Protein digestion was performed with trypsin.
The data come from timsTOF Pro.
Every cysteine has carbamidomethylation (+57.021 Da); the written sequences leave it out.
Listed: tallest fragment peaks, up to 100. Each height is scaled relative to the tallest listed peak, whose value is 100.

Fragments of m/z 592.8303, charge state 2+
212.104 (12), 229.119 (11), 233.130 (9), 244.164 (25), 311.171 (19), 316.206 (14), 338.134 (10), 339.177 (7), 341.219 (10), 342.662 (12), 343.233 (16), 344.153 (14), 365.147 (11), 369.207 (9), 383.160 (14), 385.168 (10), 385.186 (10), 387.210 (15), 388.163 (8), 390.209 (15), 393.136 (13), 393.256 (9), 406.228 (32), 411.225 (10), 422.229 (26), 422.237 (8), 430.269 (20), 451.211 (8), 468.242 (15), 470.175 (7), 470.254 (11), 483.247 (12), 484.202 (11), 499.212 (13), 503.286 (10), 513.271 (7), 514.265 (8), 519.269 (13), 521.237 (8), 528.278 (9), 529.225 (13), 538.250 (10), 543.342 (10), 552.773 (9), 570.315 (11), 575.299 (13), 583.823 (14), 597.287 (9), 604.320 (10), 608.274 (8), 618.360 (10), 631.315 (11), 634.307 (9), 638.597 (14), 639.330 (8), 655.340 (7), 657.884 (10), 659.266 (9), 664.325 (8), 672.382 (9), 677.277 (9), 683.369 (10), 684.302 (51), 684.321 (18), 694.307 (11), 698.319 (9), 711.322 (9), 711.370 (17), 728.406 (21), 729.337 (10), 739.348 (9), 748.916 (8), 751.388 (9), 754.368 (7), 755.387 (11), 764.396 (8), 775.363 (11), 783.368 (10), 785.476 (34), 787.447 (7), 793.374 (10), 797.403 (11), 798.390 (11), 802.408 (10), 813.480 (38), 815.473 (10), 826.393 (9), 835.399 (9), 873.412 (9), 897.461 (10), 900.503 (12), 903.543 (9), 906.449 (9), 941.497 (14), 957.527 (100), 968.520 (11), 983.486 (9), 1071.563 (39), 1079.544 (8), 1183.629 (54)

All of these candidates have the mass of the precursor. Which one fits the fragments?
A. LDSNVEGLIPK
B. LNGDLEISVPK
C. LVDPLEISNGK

B; LNGDLEISVPK. Matched b and y ions: 4 for A, 12 for B and 1 for C.

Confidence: 99%
Identified fragments: y2 (244.164) | y3 (343.233) | y4 (430.269) | y5 (543.342) | y6 (672.382) | y7 (785.476) | y8 (900.503) | y9 (957.527) | y10 (1071.563) | b5 (513.271) | b7 (755.387) | b9 (941.497) | y9-H2O++ (470.254) | b4-NH3 (383.160) | prec-H2O++ (583.823)